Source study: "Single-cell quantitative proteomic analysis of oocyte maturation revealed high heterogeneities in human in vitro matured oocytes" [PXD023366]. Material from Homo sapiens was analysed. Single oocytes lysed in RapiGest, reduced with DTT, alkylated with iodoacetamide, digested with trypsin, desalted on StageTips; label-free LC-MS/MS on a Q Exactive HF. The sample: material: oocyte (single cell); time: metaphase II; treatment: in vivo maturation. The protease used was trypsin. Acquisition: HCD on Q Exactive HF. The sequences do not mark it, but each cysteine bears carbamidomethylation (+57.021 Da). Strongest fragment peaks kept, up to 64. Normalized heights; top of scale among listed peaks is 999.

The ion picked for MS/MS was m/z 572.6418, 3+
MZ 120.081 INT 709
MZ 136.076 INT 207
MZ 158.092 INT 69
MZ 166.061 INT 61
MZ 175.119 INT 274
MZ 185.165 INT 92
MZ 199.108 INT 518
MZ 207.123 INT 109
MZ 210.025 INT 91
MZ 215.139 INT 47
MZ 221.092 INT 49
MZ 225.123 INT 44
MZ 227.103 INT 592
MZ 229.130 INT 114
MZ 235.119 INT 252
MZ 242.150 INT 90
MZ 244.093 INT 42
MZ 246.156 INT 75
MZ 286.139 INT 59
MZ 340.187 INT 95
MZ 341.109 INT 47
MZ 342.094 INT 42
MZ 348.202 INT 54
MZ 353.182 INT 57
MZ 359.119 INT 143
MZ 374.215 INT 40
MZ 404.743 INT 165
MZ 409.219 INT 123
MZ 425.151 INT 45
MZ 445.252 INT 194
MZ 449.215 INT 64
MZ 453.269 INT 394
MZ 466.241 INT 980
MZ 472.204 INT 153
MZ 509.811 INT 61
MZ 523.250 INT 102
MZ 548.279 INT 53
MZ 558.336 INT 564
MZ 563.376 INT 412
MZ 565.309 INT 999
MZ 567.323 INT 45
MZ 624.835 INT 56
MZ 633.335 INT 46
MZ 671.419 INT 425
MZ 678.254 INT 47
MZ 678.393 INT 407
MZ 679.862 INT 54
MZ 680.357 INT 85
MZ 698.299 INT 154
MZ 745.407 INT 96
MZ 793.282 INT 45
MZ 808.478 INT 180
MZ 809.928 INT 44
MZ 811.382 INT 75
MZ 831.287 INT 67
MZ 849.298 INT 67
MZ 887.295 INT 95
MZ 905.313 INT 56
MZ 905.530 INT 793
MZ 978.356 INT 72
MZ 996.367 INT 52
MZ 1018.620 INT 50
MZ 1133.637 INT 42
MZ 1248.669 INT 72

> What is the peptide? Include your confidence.
PELQDDIPHILAQAR
Certainty: very strong, 99%

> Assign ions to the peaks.
y8 at 905.530, b2 at 227.103, y5 at 558.336, a2 at 199.108, y6 at 671.419, y8²⁺ at 453.269, y1 at 175.119, internal PH at 235.119, y4 at 445.252, y7 at 808.478, y7²⁺ at 404.743, b6 at 698.299, internal LQDD at 472.204, internal QDD at 359.119, y2-NH3 at 229.130, internal PH-CO at 207.123, b9²⁺ at 523.250, y13²⁺ at 745.407, b3 at 340.187, internal LQ at 242.150, y12-NH3²⁺ at 680.357, b7 at 811.382, y2 at 246.156, y11 at 1248.669, y1-NH3 at 158.092, y9²⁺ at 509.811, y11²⁺ at 624.835, y12-H2O²⁺ at 679.862, internal IPH at 348.202, y9 at 1018.620, y10²⁺ at 567.323, y14²⁺ at 809.928, y10 at 1133.637, internal QD at 244.093, y3 at 374.215